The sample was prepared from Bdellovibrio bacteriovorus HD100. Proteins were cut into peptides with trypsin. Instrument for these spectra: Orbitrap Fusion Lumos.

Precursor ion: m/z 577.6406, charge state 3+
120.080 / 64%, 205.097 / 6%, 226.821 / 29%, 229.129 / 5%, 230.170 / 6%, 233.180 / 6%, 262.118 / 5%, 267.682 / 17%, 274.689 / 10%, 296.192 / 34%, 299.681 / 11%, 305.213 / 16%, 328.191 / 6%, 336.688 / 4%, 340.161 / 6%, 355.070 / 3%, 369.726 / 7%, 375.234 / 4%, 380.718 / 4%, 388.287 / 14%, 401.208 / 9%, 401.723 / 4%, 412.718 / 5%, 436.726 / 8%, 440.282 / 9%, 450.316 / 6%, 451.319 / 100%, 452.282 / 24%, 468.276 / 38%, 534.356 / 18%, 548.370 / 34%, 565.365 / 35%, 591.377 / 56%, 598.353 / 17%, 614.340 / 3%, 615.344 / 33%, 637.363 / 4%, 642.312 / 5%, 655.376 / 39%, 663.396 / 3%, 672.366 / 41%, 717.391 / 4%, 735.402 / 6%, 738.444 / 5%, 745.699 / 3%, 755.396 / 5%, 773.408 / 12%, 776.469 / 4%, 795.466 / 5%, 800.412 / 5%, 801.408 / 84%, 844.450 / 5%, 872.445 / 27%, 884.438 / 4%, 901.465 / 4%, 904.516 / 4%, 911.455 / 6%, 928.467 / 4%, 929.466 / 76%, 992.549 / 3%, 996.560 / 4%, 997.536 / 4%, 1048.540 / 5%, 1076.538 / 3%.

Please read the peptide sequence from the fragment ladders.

The precursor is at m/z 577.6406, its charge is 3+, and its neutral mass is 1729.900 Da.

y series, read from the C-terminus, starting from water plus a proton (19.018):
y1 451.319: +432.301 = K(+304.21)
y2 598.353: +147.034 = M(+15.99)
y3 655.376: +57.023 = G
From the last y ion to the whole peptide (MH+): 1075.53 = residues left unassigned

b ladder as read from the N-terminus, with a proton (1.007) as the base:
b1 468.276: +467.269 = Y with the terminal +304.21
b2 615.344: +147.068 = F
b3 672.366: +57.022 = G
b4 801.408: +129.042 = E
b5 872.445: +71.037 = A
b6 929.466: +57.021 = G
b7 1076.538: +147.072 = F
Remaining mass between the last b ion and MH+ - H2O: 636.36 = residues left unassigned

The matched peptide reads (tmtpro)-YFGEAGFGM(ox)K(tmtpro) and has a calculated mass of 1729.899 Da.

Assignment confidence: confident, 99%
Labelled peaks: 451.319 y1; 801.408 b4; 929.466 b6; 120.080 F immonium; 591.377 y3-CH4SO; 672.366 b3; 655.376 y3; 468.276 b1; 296.192 y3-CH4SO++; 615.344 b2; 872.445 b5; 534.356 y2-CH4SO; 267.682 y2-CH4SO++; 598.353 y2; 305.213 intact tag; 773.408 a4; 299.681 y2++; 440.282 a1; 369.726 y4-CH4SO++; 328.191 y3++; 911.455 b6-H2O; 205.097 int FG; 738.444 y4-CH4SO; 262.118 int GFG; 844.450 a5; 795.466 y5-CH4SO; 1048.540 a7; 637.363 y3-H2O; 401.723 y4++; 901.465 a6; 1076.538 b7